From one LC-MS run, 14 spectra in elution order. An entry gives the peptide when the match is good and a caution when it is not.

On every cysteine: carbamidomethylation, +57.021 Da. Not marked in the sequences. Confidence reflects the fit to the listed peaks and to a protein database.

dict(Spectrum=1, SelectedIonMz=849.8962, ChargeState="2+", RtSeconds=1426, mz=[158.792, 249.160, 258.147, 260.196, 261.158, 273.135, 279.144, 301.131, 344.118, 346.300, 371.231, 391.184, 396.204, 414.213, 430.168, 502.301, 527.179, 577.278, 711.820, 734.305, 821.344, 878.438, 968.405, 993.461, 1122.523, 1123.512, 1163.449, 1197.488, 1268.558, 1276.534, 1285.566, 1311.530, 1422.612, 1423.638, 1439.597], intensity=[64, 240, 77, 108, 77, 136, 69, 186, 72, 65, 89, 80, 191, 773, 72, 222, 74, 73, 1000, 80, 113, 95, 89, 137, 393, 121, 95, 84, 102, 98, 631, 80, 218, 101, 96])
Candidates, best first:
1. YIHYEDFNDNQIK	confident
Identified fragments: a2 (249.160); y2 (260.196); int(HY-CO) (273.135); int(HY) (301.131); int(NDN) (344.118); y3-NH3 (371.231); b3-H2O (396.204); b3 (414.213); y4 (502.301); b4 (577.278); y11++ (711.820); b6 (821.344); y7 (878.438); b7 (968.405); y8 (993.461); y9 (1122.523); b9 (1197.488); y10-NH3 (1268.558); y10 (1285.566); b10 (1311.530); y11 (1422.612); b11 (1439.597)

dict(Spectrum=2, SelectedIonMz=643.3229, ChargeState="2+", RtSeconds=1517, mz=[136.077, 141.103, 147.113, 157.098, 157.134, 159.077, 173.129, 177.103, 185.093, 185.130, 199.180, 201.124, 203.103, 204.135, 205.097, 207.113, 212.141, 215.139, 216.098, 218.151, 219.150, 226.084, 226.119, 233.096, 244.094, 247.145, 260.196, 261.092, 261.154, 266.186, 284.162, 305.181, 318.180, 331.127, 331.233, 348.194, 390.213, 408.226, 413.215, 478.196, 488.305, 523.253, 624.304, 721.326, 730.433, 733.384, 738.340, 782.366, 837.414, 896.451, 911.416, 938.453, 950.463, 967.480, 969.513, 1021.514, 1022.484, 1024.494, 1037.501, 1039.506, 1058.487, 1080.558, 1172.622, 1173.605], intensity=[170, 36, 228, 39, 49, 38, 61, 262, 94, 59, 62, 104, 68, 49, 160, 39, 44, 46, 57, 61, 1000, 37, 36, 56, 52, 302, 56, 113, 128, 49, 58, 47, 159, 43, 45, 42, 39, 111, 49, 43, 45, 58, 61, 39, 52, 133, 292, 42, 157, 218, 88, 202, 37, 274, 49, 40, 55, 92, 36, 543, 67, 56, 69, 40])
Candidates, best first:
1. FVTTVNTDFNK	fairly confident
Identified fragments: y1 (147.113); int(VT-CO) (173.129); int(TT-H2O) (185.093); int(VT) (201.124); int(TT) (203.103); int(NT) (216.098); a2 (219.150); b2 (247.145); y2 (261.154); int(NTD) (331.127); b3 (348.194); y3-H2O (390.213); y3 (408.226); int(NTDF) (478.196); y4 (523.253); y5 (624.304); y6-NH3 (721.326); y6 (738.340); y7 (837.414); y8 (938.453); y9-NH3 (1022.484); y9 (1039.506)

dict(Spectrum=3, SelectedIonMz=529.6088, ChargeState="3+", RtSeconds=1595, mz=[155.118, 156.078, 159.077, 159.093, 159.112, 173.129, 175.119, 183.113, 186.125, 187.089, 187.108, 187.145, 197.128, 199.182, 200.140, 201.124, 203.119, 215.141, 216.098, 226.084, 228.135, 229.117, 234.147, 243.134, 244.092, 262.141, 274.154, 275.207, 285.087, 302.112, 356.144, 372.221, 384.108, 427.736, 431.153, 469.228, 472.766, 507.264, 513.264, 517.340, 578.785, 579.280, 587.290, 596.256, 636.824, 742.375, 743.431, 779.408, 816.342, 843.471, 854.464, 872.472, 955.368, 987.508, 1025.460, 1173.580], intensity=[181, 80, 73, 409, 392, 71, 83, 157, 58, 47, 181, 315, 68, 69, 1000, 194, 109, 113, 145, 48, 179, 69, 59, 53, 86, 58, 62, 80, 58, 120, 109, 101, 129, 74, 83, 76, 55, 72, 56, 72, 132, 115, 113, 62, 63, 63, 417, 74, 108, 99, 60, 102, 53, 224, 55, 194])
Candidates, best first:
1. NISVWDEPEEIKK	confident
Identified fragments: imm W (159.093); int(SV-CO) (159.112); int(IS-CO) (173.129); int(IS-H2O) (183.113); int(SV) (187.108); a2 (200.140); int(IS) (201.124); int(EI-CO) (215.141); b2 (228.135); int(EI) (243.134); y2 (275.207); int(WD) (302.112); int(EPE) (356.144); y6++ (372.221); y7-H2O++ (427.736); int(PEEI) (469.228); y4 (517.340); y9-NH3++ (578.785); y9++ (587.290); y10++ (636.824); y6 (743.431); y7-H2O (854.464); y7 (872.472); y8 (987.508); y9 (1173.580)

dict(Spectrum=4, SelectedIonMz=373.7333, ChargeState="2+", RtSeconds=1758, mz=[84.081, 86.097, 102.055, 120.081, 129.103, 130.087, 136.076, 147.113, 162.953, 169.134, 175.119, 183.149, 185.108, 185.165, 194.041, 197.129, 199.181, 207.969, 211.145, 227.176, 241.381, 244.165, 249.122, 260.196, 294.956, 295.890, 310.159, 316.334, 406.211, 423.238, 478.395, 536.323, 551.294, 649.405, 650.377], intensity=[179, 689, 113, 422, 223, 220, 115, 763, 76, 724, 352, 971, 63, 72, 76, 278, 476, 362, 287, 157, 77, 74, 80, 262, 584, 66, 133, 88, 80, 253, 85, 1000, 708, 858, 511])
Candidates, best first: no peptide assigned

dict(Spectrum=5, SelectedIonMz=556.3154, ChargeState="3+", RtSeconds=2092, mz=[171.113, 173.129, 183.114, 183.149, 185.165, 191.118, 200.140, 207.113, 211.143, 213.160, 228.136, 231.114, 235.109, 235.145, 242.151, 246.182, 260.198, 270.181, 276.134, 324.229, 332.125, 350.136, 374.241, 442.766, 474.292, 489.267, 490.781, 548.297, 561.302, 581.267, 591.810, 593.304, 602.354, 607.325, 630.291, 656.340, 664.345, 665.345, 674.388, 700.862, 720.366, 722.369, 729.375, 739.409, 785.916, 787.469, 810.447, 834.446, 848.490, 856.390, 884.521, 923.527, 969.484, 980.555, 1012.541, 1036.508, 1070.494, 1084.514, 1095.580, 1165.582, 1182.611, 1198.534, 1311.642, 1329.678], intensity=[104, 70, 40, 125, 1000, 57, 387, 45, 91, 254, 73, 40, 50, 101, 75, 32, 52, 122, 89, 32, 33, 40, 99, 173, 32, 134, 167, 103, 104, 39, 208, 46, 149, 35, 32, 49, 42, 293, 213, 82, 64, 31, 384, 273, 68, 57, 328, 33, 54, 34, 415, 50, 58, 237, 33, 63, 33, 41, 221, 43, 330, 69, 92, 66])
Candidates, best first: no reliable match

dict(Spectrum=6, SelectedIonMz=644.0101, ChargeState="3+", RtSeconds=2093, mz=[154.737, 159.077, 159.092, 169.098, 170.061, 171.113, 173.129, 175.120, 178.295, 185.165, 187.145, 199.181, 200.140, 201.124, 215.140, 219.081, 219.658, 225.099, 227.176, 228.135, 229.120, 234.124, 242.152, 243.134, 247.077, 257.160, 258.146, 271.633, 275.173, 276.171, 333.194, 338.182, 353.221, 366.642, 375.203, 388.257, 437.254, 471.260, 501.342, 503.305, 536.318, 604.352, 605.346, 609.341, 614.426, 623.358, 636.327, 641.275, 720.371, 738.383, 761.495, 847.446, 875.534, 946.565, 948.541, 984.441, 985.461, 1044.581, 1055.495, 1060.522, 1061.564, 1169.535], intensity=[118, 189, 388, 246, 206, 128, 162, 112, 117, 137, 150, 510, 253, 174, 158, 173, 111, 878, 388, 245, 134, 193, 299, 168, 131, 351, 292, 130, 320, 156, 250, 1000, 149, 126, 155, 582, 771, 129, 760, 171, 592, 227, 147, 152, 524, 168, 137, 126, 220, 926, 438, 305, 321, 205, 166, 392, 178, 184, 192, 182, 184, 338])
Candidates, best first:
1. SHIVVSDMDANFIILQK	confident
Identified fragments: int(II-CO) (199.181); int(DM-CO) (219.081); b2 (225.099); int(II) (227.176); int(LQ) (242.152); int(DM) (247.077); y2-H2O (257.160); y2-NH3 (258.146); y2 (275.173); b3 (338.182); int(NFI) (375.203); y3 (388.257); b4 (437.254); y4 (501.342); b5 (536.318); b6-H2O (605.346); y5 (614.426); b6 (623.358); b7-H2O (720.371); b7 (738.383); y6 (761.495); y7 (875.534); y8 (946.565); b9 (984.441); y9-NH3 (1044.581); b10 (1055.495); b11 (1169.535)

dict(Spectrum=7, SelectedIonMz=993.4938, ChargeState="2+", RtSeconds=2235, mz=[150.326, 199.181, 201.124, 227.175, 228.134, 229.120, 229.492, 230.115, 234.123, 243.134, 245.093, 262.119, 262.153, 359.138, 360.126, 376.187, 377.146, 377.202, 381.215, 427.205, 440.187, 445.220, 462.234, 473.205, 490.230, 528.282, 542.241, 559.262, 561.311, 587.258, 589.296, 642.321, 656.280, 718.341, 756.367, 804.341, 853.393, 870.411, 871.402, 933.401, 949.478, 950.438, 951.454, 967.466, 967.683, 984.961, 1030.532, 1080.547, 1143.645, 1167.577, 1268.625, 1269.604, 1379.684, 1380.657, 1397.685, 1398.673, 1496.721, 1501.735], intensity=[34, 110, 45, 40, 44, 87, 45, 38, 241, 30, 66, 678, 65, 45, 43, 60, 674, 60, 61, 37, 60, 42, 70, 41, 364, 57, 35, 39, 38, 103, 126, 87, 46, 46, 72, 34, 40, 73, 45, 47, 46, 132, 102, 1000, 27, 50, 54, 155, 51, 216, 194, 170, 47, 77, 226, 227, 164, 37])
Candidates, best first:
1. NFDLVETSLPNNNFSFK	fairly confident
Identified fragments: int(SL) (201.124); int(DL) (229.120); a2 (234.123); b2-NH3 (245.093); b2 (262.119); b3-H2O (359.138); int(FDL) (376.187); b3 (377.146); y3 (381.215); int(PNNN) (440.187); a4 (462.234); b4-NH3 (473.205); b4 (490.230); y4 (528.282); int(PNNNF) (587.258); b5 (589.296); y5 (642.321); b6 (718.341); y6 (756.367); y7-NH3 (853.393); y7 (870.411); y8-NH3 (950.438); y8 (967.466); prec-NH3++ (984.961); y9 (1080.547); y10 (1167.577); y11 (1268.625); y12-NH3 (1380.657); y12 (1397.685); y13 (1496.721)

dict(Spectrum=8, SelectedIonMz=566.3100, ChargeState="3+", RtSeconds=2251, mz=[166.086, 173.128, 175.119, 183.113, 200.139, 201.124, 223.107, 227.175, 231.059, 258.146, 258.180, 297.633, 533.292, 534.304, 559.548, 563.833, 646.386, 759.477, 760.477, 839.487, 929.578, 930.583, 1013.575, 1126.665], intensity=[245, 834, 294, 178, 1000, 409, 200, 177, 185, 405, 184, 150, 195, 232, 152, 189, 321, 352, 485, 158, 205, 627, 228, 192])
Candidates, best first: not identified

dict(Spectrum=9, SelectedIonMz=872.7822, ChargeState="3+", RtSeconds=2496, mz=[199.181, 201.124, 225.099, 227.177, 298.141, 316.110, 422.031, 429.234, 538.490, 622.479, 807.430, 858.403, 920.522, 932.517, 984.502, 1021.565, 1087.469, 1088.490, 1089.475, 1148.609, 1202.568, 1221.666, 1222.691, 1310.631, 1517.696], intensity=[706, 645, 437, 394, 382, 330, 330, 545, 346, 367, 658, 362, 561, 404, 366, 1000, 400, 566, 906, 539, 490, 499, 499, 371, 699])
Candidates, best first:
1. SHIIYEDLSSSYSITIENYLLR	fairly confident
Identified fragments: b2 (225.099); y6 (807.430); b7 (858.403); y7 (920.522); y8 (1021.565); y10 (1221.666)

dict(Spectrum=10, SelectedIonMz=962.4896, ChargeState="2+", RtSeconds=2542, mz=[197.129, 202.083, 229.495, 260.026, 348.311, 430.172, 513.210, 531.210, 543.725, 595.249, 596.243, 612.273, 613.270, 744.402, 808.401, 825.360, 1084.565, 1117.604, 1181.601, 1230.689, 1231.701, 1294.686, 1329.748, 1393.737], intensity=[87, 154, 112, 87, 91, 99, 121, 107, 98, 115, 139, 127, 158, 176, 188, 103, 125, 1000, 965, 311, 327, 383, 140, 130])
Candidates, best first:
1. NSNNTVLPYLPM[Oxidation]LFER	fairly confident
Identified fragments: b2 (202.083); b4 (430.172); b5-H2O (513.210); b5 (531.210); b6-H2O (612.273); y6-CH4SO (744.402); y6 (808.401); y8 (1084.565); y9-CH4SO (1117.604); y9 (1181.601); y10-CH4SO (1230.689); y10-CH4SO M+1 (1231.701); y10 (1294.686); y11-CH4SO (1329.748); y11 (1393.737)

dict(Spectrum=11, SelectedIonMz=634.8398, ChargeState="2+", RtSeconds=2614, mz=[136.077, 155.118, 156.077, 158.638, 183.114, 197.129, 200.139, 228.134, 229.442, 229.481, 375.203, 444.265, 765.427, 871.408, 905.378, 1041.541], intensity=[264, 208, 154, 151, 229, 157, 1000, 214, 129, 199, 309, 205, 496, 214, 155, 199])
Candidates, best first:
1. NLFEPFNIFK	fairly confident
Identified fragments: a2 (200.139); b2 (228.134); b3 (375.203); y6 (765.427); y8 (1041.541)

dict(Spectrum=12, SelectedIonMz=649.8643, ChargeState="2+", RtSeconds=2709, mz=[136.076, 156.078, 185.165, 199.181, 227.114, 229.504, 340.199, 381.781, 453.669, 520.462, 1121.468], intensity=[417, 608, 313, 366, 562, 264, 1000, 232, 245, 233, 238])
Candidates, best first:
1. NKPLDNKGEKR	tentative
Identified fragments: b3 (340.199)

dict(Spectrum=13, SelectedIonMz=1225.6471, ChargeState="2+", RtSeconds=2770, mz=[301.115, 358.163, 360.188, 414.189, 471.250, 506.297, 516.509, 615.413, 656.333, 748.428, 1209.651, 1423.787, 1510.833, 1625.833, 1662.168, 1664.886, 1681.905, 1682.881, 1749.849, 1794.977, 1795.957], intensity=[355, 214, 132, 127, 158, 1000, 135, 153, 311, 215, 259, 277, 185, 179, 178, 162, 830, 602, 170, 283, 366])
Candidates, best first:
1. GQDIELIGNSTLFSNILEPYVK	fairly confident
Identified fragments: b3 (301.115); int(DIE) (358.163); int(DIEL) (471.250); y4 (506.297); b6 (656.333); y6 (748.428); y10 (1209.651); y12 (1423.787); y13 (1510.833); y15-NH3 (1664.886); y15 (1681.905); y16 (1794.977)

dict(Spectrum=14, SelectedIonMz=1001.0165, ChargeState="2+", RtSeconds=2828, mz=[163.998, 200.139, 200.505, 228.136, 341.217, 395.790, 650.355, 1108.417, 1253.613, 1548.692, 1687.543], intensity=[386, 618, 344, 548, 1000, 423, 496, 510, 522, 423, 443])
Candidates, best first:
1. NLLIYMFENNVFLNEK	fairly confident
Identified fragments: a2 (200.139); b2 (228.136); b3 (341.217); y5 (650.355); y10 (1253.613)

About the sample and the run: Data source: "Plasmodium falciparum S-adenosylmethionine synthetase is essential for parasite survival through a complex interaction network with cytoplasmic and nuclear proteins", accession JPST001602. Conditions of this sample: organism: Plasmodium falciparum; strain: NF54; extract: streptavidin pull-down of biotinylated proteins; method: nanoLC-MS/MS Orbitrap Exploris 480 DDA positive mode. The digestion used trypsin. Fragmentation = HCD.